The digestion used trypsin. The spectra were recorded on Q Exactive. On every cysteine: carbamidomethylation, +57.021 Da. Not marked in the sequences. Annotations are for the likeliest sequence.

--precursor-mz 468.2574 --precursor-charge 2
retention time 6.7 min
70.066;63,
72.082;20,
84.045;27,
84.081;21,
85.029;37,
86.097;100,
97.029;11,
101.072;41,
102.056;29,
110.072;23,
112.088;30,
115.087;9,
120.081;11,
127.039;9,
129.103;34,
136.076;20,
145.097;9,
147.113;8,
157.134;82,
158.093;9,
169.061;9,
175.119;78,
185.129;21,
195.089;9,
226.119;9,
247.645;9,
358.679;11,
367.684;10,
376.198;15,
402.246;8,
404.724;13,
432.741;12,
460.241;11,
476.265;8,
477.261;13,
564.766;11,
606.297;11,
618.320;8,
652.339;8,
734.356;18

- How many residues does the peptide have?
  A total of 7 residues.

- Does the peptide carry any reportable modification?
  No.

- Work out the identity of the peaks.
  175.119  y1+ +R
376.198  y5++
432.741  y6++ +L
185.129  b2+ +AL
158.093  y1-NH3+
477.261  y3-NH3+
606.297  y4-NH3+
734.356  y5-NH3+
367.684  y5-NH3++
157.134  a2+
84.045  imm(E-H2O)
86.097  imm(L/I)
101.072  imm(Q)
102.056  imm(E)
112.088  imm(R-NH3)
136.076  imm(Y)

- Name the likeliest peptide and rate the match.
  ALQEYRR
Assignment confidence: high
Could also be: none

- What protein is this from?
  Clusterin (Clu, Q06890), residues 437 to 443.

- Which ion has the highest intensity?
  The signal at m/z 86.097 is annotated imm(L/I): the immonium ion of leucine or isoleucine.

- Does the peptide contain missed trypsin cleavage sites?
  Uncut after R6; total 1.

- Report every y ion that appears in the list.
  y1, y5 and y6.